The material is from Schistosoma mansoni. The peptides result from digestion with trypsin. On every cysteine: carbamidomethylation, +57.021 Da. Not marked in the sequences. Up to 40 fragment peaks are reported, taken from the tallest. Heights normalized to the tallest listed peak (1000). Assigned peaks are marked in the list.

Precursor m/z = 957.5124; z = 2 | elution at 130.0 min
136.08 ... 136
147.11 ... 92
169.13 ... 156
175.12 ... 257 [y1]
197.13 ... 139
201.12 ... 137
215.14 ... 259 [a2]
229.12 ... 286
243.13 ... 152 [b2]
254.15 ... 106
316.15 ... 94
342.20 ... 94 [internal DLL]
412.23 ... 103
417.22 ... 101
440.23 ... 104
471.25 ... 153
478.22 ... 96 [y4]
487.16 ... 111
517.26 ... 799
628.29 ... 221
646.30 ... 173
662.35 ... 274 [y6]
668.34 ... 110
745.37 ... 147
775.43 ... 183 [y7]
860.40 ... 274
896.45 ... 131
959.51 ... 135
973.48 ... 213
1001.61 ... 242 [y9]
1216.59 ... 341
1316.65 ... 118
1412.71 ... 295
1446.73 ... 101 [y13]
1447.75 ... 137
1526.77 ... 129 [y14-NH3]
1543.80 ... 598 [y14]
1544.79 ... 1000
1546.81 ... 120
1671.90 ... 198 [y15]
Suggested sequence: EIKPSENDLLIAITSDR
Reliability: 99%
Mods: none
Calculated mass: 1913.0106 Da
Backbone bonds with an ion: 8 of 16
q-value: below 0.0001
Source protein: F-ATPase gamma subunit (G4LVB6)
Position in protein: 79-95
Precursor neutral mass: 1913.010 Da
Likely also present: LDSSTPVGWIDVEPSEGK, charge 2, m/z 958.47; its peaks: y1 = 147.11; b2 = 229.12; b3 = 316.15; y5 = 517.26; y6 = 646.30; y7 = 745.37; y8 = 860.40; y9 = 973.48; y11 = 1216.59; y13 = 1412.71